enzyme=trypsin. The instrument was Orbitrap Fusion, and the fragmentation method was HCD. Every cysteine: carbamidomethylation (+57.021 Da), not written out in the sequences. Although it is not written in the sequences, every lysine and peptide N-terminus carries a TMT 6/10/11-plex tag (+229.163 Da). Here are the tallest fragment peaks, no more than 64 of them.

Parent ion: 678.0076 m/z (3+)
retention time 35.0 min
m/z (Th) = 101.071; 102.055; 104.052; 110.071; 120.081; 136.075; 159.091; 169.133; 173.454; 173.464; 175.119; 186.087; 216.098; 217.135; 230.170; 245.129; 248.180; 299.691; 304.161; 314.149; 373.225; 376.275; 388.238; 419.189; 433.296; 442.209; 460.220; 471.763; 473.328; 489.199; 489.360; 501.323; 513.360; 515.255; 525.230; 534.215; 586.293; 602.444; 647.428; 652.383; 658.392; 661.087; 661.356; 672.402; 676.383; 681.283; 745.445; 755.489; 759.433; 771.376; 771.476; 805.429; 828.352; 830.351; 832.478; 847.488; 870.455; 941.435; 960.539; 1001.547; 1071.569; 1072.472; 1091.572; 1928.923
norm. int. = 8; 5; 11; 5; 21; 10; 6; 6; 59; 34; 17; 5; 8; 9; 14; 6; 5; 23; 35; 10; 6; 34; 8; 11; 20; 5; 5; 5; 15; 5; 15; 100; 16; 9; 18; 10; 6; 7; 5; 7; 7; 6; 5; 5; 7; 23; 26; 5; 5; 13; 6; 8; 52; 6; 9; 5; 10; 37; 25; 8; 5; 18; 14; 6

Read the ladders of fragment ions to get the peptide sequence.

The neutral mass of the precursor (m/z 678.0076, 3+) is 2031.001 Da.

y series, read from the C-terminus, beginning at water plus a proton (19.018):
y1 175.119: +156.101 = R
y2 304.161: +129.042 = E
y3 419.189: +115.028 = D
y4 534.215: +115.026 = D
y5 681.283: +147.068 = F
y6 828.352: +147.069 = F
y7 941.435: +113.083 = L/I
y8 1072.472: +131.037 = M
Remaining mass between the last y ion and MH+: 959.54 = unidentified residues

The b-ion series, read from the N-terminus, with a start of 1.007 (one proton):
b2 388.238: +387.231 = a mass that would fit A + S, or G + T, after taking off the terminal +229.16
b3 501.323: +113.085 = L/I
b5 745.445: +244.122 = a mass that would fit F + P, or L/I + M
b6 832.478: +87.033 = S
b7 960.539: +128.061 = Q
b8 1091.572: +131.033 = M

Putting the steps together: [387.231 Da]L[244.122 Da]SQMLFFDDER. This is not a full sequence. Each L may be isoleucine.

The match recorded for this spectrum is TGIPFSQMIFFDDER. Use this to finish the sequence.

The gap of 387.231 is (+229.16)-TG, calculated 387.232.
The gap of 244.122 is PF, calculated 244.121.
The peptide's calculated mass is 2030.997 Da.

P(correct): 99%
Fragment assignments: [(501.32, "b3+"), (828.35, "y6+"), (941.44, "y7+"), (304.16, "y2+"), (745.45, "b5+"), (960.54, "b7+"), (681.28, "y5+"), (120.08, "immonium F"), (1072.47, "y8+"), (175.12, "y1+"), (473.33, "a3+"), (1091.57, "b8+"), (230.17, "tag ion"), (104.05, "immonium M"), (419.19, "y3+"), (534.22, "y4+"), (832.48, "b6+"), (217.14, "internal-PF-CO"), (216.10, "internal-SQ"), (101.07, "immonium Q"), (388.24, "b2+"), (245.13, "internal-PF"), (460.22, "internal-PFSQ"), (102.06, "immonium E")]